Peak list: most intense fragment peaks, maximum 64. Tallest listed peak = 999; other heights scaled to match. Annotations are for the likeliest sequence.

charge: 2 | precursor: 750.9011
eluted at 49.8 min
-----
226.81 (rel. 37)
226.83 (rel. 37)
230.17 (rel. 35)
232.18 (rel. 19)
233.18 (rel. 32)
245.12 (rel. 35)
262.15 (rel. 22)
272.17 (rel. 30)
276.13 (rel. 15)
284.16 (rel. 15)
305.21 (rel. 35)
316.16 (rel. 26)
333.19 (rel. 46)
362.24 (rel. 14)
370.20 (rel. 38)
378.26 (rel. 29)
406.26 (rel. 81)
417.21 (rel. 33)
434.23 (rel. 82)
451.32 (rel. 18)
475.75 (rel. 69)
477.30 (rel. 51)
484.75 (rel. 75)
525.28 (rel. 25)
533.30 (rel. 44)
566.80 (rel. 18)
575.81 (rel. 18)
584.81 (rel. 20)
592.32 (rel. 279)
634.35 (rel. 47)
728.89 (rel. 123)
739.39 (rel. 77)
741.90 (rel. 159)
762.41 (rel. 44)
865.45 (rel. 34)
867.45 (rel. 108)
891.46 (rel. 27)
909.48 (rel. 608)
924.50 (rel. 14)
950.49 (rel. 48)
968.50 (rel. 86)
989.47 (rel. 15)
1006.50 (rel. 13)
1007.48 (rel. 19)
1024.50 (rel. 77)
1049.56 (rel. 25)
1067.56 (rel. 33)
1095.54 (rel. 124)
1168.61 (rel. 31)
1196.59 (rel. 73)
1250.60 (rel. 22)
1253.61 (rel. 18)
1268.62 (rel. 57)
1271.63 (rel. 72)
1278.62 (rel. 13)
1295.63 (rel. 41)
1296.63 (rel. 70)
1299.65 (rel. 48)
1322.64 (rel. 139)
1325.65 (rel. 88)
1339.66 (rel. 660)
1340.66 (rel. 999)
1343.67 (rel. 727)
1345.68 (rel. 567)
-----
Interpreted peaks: 262.15: y_2 +SR; 333.19: y_3 +A; 434.23: y_4 +T; 533.30: y_5 +V; 634.35: y_6 +T; 762.41: y_7 +Q; 909.48: y_8 +F; 1024.50: y_9 +D; 1095.54: y_10 +A; 406.26: b_1 +(+304.21)-T; 477.30: b_2 +A; 592.32: b_3 +D; 739.39: b_4 +F; 867.45: b_5 +Q; 968.50: b_6 +T; 1067.56: b_7 +V; 1168.61: b_8 +T; 245.12: y_2-NH3; 316.16: y_3-NH3; 417.21: y_4-NH3; 891.46: y_8-H2O; 1006.50: y_9-H2O; 1007.48: y_9-NH3; 950.49: b_6-H2O; 1049.56: b_7-H2O; 378.26: a_1; 741.90: precursor-H2O^2; 305.21: whole tag
Proposed peptide: (+304.21)-TADFQTVTASR - 99%
Molecular formula: C58[13C]7H106N16[15N]2O22 | Mass error: -1.9 ppm | Matched intensity: 35% | Bonds covered: 9 of 10 | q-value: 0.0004 | Protein: FecR protein domain-containing protein (Bd3031, Q6MIW4) | Position in protein: 661-671 | Taxon: Bdellovibrio bacteriovorus | Residues whose order the peaks leave open: S10-R11

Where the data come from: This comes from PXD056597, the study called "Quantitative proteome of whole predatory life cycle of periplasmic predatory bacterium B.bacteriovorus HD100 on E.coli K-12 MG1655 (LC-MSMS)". The origin of the sample is Bdellovibrio bacteriovorus HD100. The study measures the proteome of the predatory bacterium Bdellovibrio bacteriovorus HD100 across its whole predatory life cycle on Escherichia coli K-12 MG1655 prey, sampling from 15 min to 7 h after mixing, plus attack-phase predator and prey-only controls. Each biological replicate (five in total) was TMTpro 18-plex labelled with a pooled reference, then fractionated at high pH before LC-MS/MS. The sample: strain: HD100 and K-12 MG1655; material: cell pellet; genotype: wild type; medium: Ca/HEPES buffer. Digestion of the proteins employed trypsin. Which instrument? Orbitrap Fusion Lumos.